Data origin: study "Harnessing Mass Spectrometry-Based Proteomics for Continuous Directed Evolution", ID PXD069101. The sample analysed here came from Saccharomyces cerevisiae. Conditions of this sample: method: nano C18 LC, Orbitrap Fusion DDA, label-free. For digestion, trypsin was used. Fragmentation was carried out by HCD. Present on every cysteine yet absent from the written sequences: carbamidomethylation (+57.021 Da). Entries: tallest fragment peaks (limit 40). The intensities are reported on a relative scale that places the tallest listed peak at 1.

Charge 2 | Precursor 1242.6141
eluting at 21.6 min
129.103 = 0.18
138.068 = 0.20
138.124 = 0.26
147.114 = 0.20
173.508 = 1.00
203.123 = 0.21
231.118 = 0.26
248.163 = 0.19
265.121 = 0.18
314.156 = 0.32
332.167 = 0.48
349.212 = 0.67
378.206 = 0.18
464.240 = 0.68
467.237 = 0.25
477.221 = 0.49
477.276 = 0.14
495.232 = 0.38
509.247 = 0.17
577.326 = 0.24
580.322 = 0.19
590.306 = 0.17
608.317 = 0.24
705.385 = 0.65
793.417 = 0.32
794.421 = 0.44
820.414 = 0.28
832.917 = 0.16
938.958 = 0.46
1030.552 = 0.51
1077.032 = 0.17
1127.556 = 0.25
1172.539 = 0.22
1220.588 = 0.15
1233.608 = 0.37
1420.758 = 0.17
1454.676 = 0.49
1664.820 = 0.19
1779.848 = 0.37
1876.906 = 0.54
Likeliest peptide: MVTYLPDEDRYAPIDQIDTTK - secure, 99%
Chemical formula: C109H170N26O38S
Monoisotopic mass: 2483.1890 Da
Precursor error: +9.9 ppm
Explained intensity: 79%
Protein match: Sulfate adenylyltransferase (MET3, P08536)
Protein positions: 330-350
Protein's organism: Saccharomyces cerevisiae
Neutral mass: 2483.214 Da
Order not fixed by the main ion series: M1-V2, P6-D9, R10-A12, P13-I14
Peak labels:
129.103 = 0.18 "y1-H2O"
138.068 = 0.20 "none"
138.124 = 0.26 "none"
147.114 = 0.20 "y1"
173.508 = 1.00 "none"
203.123 = 0.21 "a2"
231.118 = 0.26 "b2"
248.163 = 0.19 "y2"
265.121 = 0.18 "int(TY)"
314.156 = 0.32 "b3-H2O"
332.167 = 0.48 "b3"
349.212 = 0.67 "y3"
378.206 = 0.18 "int(TYL)"
464.240 = 0.68 "y4"
467.237 = 0.25 "a4"
477.221 = 0.49 "b4-H2O"
477.276 = 0.14 "int(VTYL)"
495.232 = 0.38 "b4"
509.247 = 0.17 "none"
577.326 = 0.24 "y5"
580.322 = 0.19 "a5"
590.306 = 0.17 "b5-H2O"
608.317 = 0.24 "b5"
705.385 = 0.65 "y6"
793.417 = 0.32 "none"
794.421 = 0.44 "none"
820.414 = 0.28 "y7"
832.917 = 0.16 "b14^2"
938.958 = 0.46 "y16^2"
1030.552 = 0.51 "y9"
1077.032 = 0.17 "y18^2"
1127.556 = 0.25 "y19^2"
1172.539 = 0.22 "none"
1220.588 = 0.15 "none"
1233.608 = 0.37 "p-H2O^2"
1420.758 = 0.17 "y12"
1454.676 = 0.49 "b12"
1664.820 = 0.19 "b14"
1779.848 = 0.37 "b15"
1876.906 = 0.54 "y16"